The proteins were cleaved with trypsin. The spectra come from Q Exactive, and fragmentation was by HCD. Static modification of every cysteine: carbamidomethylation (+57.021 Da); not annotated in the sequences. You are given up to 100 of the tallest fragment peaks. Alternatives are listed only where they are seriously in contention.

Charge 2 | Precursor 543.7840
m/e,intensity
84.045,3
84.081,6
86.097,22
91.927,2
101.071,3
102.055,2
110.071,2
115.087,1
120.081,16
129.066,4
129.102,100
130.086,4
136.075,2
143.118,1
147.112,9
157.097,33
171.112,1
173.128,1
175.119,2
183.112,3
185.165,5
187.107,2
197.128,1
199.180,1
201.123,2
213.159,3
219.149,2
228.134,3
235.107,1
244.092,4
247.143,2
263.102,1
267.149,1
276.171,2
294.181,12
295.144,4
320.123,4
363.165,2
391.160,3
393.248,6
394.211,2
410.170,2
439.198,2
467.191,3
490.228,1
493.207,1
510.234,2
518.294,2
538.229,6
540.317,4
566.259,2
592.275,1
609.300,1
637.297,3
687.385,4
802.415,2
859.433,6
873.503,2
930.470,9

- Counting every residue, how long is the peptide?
  A total of 10 residues.

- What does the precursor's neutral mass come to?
  In daltons, 1085.553, from (m/z − 1.00728) × 2.

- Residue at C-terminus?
  That is lysine (K).

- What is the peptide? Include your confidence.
  GVAGDFFVFK, probability 99%

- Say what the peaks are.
  129.102	a2
157.097	b2
120.081	imm(F)
294.181	y2
930.470	y8
147.112	y1
859.433	y7
393.248	y3
84.081	imm(K-NH3)
130.086	y1-NH3
295.144	int(FF)
244.092	int(AGD)
129.066	int(AG)
320.123	int(GDF)
687.385	y5
540.317	y4
101.071	int(AG-CO)
391.160	int(AGDF)
228.134	b3
467.191	int(GDFF)
802.415	y6
247.143	int(FV)
219.149	int(FV-CO)
394.211	int(FFV)
410.170	int(DFF)
276.171	y2-H2O
143.118	int(VA-CO)
267.149	int(FF-CO)
171.112	int(VA)
263.102	int(DF)
235.107	int(DF-CO)

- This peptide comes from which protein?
  PTS-dependent dihydroxyacetone kinase,dihydroxyacetone-binding subunit DhaK (dhaK, F4LS04, Tepidanaerobacter acetatoxydans), residues 149 to 158.